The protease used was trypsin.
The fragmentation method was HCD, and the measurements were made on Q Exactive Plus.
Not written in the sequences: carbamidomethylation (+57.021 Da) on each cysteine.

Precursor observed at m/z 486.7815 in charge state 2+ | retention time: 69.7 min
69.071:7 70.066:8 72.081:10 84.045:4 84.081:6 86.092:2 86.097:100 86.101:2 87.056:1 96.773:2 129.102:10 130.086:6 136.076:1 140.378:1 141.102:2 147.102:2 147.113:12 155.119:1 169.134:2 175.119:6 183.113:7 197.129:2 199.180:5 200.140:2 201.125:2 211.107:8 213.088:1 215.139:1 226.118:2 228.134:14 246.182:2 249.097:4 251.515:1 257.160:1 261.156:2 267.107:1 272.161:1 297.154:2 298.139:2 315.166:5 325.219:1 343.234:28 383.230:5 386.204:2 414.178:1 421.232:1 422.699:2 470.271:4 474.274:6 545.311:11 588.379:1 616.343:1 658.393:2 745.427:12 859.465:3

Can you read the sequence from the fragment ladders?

The precursor ion at m/z 486.7815 carries charge 2+, so its neutral mass is 971.548 Da.

Stepping through the y ions from the C-terminus, beginning from water plus a proton (19.018):
y1 147.113: +128.095 = K
y2 246.182: +99.069 = V
y3 343.234: +97.052 = P
y4 474.274: +131.040 = M
y5 545.311: +71.037 = A
y6 658.393: +113.082 = L/I
y7 745.427: +87.034 = S
y8 859.465: +114.038 = N
Remaining mass between the last y ion and MH+: 113.09 = L/I

Here is the b series, read from the N-terminus and starting from a proton (1.007):
b2 228.134: +227.127 = maybe A + R, or L/I + N, or Q + V; order not shown
b3 315.166: +87.032 = S

The spectrum matches INSLAMPVK, whose calculated mass is 971.547 Da. Telling L from I takes more than these masses.

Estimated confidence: 0.99
Peak assignments: 70.066 (imm. P), 72.081 (imm. V), 84.081 (imm. K-NH3), 86.097 (imm. L/I), 87.056 (imm. N), 129.102 (y1-H2O), 130.086 (y1-NH3), 147.113 (y1), 169.134 (internal PV-CO), 183.113 (internal SL-H2O), 197.129 (internal PV), 200.140 (a2), 201.125 (internal SL), 211.107 (b2-NH3), 228.134 (b2), 246.182 (y2), 272.161 (internal SLA), 297.154 (b3-H2O), 298.139 (b3-NH3), 315.166 (b3), 343.234 (y3), 386.204 (internal NSLA), 421.232 (y8-H2O++), 474.274 (y4), 545.311 (y5), 658.393 (y6), 745.427 (y7), 859.465 (y8)